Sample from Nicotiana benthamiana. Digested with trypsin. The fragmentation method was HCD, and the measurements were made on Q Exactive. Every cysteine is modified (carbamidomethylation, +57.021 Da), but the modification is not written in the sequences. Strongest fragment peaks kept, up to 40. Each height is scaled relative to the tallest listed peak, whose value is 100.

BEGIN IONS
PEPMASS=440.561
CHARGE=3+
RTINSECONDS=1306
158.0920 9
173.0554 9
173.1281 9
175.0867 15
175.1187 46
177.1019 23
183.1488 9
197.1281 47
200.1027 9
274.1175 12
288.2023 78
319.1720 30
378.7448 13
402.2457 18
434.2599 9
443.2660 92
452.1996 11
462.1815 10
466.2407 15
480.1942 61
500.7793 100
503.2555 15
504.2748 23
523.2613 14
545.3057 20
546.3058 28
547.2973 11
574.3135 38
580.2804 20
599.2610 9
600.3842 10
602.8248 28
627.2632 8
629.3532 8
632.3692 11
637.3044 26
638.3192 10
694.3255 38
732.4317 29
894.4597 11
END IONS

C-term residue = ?
The residue is arginine (R).

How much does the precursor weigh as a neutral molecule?
Result 1318.661 Da; calc: (m/z − 1.00728) × 3.

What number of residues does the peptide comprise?
A total of 11 residues.

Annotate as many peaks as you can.
| m/z | ion |
|---|---|
| 158.0920 | y1-NH3 |
| 173.0554 | b2 |
| 175.1187 | y1 |
| 378.7448 | y6++ |
| 402.2457 | y3 |
| 434.2599 | y7-H2O++ |
| 443.2660 | y7++ |
| 500.7793 | y8++ |
| 574.3135 | y9++ |
| 600.3842 | y5 |
| 602.8248 | y10++ |

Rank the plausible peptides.
1. DGFDERVVQVR: 99%
Probably mixed in: HGGGGGGFGGGGFGSR/3 at m/z 440.87, with y3 319.1720, y4 466.2407, b7 480.1942, y5 523.2613, y6 580.2804, b8 627.2632, y7 637.3044, y8 694.3255